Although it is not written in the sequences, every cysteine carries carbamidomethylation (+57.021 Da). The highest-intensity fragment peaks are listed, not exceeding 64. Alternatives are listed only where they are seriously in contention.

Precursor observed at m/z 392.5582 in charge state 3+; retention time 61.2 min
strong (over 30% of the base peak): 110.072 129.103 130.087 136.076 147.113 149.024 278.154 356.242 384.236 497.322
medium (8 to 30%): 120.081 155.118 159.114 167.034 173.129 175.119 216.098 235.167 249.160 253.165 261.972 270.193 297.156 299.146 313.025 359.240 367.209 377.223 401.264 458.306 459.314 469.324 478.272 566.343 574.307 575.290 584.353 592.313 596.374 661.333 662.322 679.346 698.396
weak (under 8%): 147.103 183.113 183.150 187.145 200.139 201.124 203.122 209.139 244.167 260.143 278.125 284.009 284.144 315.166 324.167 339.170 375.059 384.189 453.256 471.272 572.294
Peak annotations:
mz,ion
147.113,y1 +K
278.154,y2 +M
377.223,y3 +V
478.272,y4 +T
592.313,y5 +N
679.346,y6 +S
270.193,b2 +IR
384.236,b3 +N
497.322,b4 +I
584.353,b5 +S
698.396,b6 +N
129.103,y1-H2O
130.087,y1-NH3
260.143,y2-H2O
574.307,y5-H2O
575.290,y5-NH3
661.333,y6-H2O
662.322,y6-NH3
253.165,b2-NH3
367.209,b3-NH3
566.343,b5-H2O
356.242,a3
469.324,a4
173.129,internal-IS-CO
183.113,internal-IS-H2O
201.124,internal-IS
216.098,internal-NT
297.156,internal-NIS-H2O
315.166,internal-NIS
Peptide: IRNISNTVMK, 99%
Formula: C49H90N16O15S; Mass error: +3.0 ppm; Share of listed intensity explained: 63%; Bonds covered: 8 of 9; Species: Homo sapiens; Measured neutral mass: 1174.653 Da

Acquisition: Source organism: Homo sapiens. Sample details: strain: HEK293T; material: cells; method: Q Exactive, data-dependent MS/MS. The protease here was trypsin. Precursor fragmentation: HCD.